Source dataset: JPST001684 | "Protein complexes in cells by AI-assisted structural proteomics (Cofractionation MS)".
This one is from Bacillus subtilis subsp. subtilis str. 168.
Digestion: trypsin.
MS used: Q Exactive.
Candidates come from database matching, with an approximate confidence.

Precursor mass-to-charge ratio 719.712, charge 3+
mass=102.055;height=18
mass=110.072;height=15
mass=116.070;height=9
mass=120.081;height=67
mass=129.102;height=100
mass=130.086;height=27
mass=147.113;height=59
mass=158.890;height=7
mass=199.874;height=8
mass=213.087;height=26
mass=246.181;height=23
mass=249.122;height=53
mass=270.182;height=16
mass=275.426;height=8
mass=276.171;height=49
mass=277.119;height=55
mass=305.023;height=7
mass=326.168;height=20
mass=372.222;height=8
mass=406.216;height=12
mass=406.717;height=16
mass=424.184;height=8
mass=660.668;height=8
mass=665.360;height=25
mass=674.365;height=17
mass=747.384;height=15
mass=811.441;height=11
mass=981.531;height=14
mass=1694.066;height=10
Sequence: FEFKLPDIGEGIHEGEIVK
Confidence in the match: highly likely
Other contenders: none
Modified residues: none | Theoretical neutral mass: 2156.1154 Da | Intensity explained: 84% | Bonds covered: 8 of 18 | Protein match: Dihydrolipoyllysine-residue acetyltransferase component of pyruvate dehydrogenase complex (pdhC, P21883) | Protein's organism: Bacillus subtilis | Measured neutral mass: 2156.114 Da | Order not shown by the fragments: F1-E2, K4-L5, P6-E10, G11-I12, E14-I17
Annotated peaks:
| m/z | ion |
|---|---|
| 147.113 | y1 |
| 246.181 | y2 |
| 674.365 | y6 |
| 811.441 | y7 |
| 406.216 | y7++ |
| 981.531 | y9 |
| 277.119 | b2 |
| 424.184 | b3 |
| 665.360 | b5 |
| 129.102 | y1-H2O |
| 130.086 | y1-NH3 |
| 249.122 | a2 |
| 213.087 | PD internal |
| 276.171 | FK internal |
| 326.168 | LPD internal |
| 102.055 | E immonium |
| 110.072 | H immonium |
| 120.081 | F immonium |